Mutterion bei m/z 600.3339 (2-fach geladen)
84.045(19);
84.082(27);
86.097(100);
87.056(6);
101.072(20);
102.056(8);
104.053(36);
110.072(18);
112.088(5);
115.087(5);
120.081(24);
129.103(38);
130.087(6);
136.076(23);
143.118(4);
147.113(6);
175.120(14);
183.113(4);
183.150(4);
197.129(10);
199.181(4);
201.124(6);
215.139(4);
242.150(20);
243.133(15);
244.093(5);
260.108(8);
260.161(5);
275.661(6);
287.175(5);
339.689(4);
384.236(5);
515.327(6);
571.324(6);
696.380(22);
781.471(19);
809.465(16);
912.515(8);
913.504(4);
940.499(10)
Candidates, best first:
1. RLNPSQIMQL	75%
2. something else	25%
Observed mass: 1198.653 Da
Ion assignments: 86.097: imm. L/I, 104.053: imm. M, 696.380: b6+, 101.072: imm. Q, 242.150: y2-H2O+, 84.045: imm. Q-NH3, 781.471: a7+, 809.465: b7+, 243.133: y2-NH3+, 940.499: b8+, 912.515: a8+, 87.056: imm. N, 275.661: b5-H2O++, 260.161: y2+, 384.236: b3+, 112.088: imm. R-NH3, 339.689: b6-H2O++

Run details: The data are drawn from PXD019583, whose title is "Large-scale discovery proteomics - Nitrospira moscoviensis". Taxonomy: Nitrospira moscoviensis. Recorded for this sample: strain: M-1; genome: NZ_CP011801.1; material: cells; medium: NOB mineral salts medium with nitrite; setting: membrane bioreactor, steady state; extract: membrane protein fraction (DDM solubilised). Digestion was done with trypsin. MS/MS acquired on Q Exactive.